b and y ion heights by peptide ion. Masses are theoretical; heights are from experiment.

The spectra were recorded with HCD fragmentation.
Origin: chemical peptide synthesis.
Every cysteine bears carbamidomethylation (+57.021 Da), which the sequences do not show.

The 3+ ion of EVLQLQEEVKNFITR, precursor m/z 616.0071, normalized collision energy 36
650.362:1.00 <y5>
778.457:0.83 <y6>
229.118:0.70 <b2>
1135.611:0.66 <y9>
688.880:0.59 <y11^2>
877.525:0.50 <y7>
1006.568:0.45 <y8>
536.319:0.43 <y4>
175.119:0.34 <y1>
276.167:0.30 <y2>
1263.669:0.30 <y10>
389.251:0.29 <y3>
632.338:0.27 <y10^2>
568.309:0.23 <y9^2>
1376.753:0.19 <y11>
389.732:0.17 <y6^2>
809.452:0.15 <y13^2>
439.266:0.12 <y7^2>
752.910:0.11 <y12^2>
342.202:0.07 <b3>
503.788:0.06 <y8^2>
470.261:0.03 <b4>

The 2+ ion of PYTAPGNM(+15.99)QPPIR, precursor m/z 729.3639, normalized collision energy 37
261.123:1.00 <b2>
1025.520:1.00 <y9>
362.171:0.88 <b3>
482.309:0.79 <y4>
513.263:0.73 <y9^2>
610.367:0.21 <y5>
1197.604:0.21 <y11>
433.208:0.18 <b4>
928.467:0.18 <y8>
175.119:0.15 <y1>
1096.557:0.15 <y10>
385.256:0.12 <y3>
548.782:0.06 <y10^2>
757.403:0.06 <y6>
871.445:0.06 <y7>
1360.668:0.06 <y12>

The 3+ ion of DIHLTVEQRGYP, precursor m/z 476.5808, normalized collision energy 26
116.071:1.00 <y1>
656.836:0.60 <b11^2>
575.304:0.59 <b10^2>
580.309:0.27 <b5>
366.177:0.25 <b3>
620.315:0.22 <y5>
749.358:0.18 <y6>
479.261:0.13 <b4>
546.793:0.07 <b9^2>
679.377:0.06 <b6>
492.257:0.05 <y4>
279.134:0.03 <y2>
808.420:0.03 <b7>
229.118:0.02 <b2>
290.658:0.02 <b5^2>
600.312:0.02 <y10^2>

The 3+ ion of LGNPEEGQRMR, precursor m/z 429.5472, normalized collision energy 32
501.743:1.00 <y8^2>
587.275:0.92 <y10^2>
558.764:0.26 <y9^2>
388.695:0.17 <y6^2>
324.174:0.13 <y5^2>
171.113:0.11 <b2>
175.119:0.11 <y1>
453.217:0.10 <y7^2>
285.156:0.04 <b3>
306.159:0.03 <y2>
647.341:0.03 <y5>
776.383:0.02 <y6>
905.426:0.02 <y7>
697.315:0.01 <b7>
1002.479:0.01 <y8>

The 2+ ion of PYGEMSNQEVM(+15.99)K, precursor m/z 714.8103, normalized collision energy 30
1168.497:1.00 <y10>
261.123:0.67 <b2>
447.187:0.51 <b4>
851.393:0.49 <y7>
294.148:0.46 <y2>
982.433:0.44 <y8>
1331.561:0.31 <y11>
318.145:0.29 <b3>
393.217:0.22 <y3>
764.361:0.17 <y6>
1036.404:0.17 <b9>
578.228:0.15 <b5>
147.113:0.14 <y1>
522.259:0.14 <y4>
666.284:0.14 <y11^2>
1111.476:0.13 <y9>
1135.472:0.12 <b10>
665.260:0.08 <b6>
907.361:0.08 <b8>
650.318:0.06 <y5>
779.303:0.05 <b7>
491.720:0.03 <y8^2>
1282.508:0.03 <b11>

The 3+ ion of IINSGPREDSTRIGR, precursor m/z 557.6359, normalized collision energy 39
345.206:1.00 <y6^2>
722.866:0.24 <y13^2>
175.119:0.20 <y1>
982.495:0.17 <b9>
227.175:0.15 <b2>
779.408:0.14 <y14^2>
402.720:0.13 <y7^2>
232.140:0.11 <y2>
689.405:0.07 <y6>
665.845:0.06 <y12^2>
622.329:0.05 <y11^2>
301.690:0.04 <y5^2>
467.241:0.04 <y8^2>
748.894:0.04 <b14^2>
341.218:0.03 <b3>
663.842:0.03 <b12^2>
251.166:0.02 <y4^2>
593.818:0.02 <y10^2>
804.432:0.02 <y7>
867.468:0.02 <b8>
738.426:0.01 <b7>
933.475:0.01 <y8>